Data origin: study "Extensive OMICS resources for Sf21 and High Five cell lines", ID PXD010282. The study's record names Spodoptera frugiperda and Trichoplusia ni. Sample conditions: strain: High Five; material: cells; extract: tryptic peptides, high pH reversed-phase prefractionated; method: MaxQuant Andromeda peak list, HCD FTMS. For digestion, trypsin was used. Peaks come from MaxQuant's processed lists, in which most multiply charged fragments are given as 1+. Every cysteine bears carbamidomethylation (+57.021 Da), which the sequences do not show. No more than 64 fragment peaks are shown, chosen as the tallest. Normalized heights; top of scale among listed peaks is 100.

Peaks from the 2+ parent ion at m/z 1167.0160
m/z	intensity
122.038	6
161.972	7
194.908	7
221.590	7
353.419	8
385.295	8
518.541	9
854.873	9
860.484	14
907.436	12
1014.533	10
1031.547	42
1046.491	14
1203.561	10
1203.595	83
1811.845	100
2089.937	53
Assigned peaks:
ion	m/z
y9	1031.547
y11 +GD	1203.595
y17	1811.845
y19 +YD	2089.937
y9-NH3	1014.533
Candidates:
* AGDYDFGAAFDGDGDRNMIIGR, probability 0.60
* something else, probability 0.40
Observed mass: 2332.017 Da